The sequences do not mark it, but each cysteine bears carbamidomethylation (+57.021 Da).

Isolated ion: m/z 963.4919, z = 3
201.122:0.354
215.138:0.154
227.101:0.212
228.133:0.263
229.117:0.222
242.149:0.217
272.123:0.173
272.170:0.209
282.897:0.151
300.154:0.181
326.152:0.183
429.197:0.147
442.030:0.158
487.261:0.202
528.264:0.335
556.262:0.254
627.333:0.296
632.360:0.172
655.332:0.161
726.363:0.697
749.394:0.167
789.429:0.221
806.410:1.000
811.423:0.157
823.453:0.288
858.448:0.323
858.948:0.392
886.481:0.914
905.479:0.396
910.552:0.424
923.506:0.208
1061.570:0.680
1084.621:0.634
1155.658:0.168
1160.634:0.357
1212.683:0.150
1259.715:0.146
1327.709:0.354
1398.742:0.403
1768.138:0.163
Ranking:
  EAAMSSLMEVTLQVAGDAPEILSADLVK, 60%
Precursor neutral mass: 2887.454 Da
Peaks accounted for:
272.123,b3
627.333,y12-NH3++
632.360,y6
1084.621,y10
1155.658,y11
1327.709,y13
1398.742,y14

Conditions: The sample derives from Sparus aurata. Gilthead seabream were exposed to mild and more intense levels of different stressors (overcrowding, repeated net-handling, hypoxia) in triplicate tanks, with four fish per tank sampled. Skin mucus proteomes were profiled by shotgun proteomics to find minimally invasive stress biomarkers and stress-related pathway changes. The sample: material: skin mucus; treatment: repeated net-handling. Proteins were proteolysed with trypsin. The data come from Q Exactive.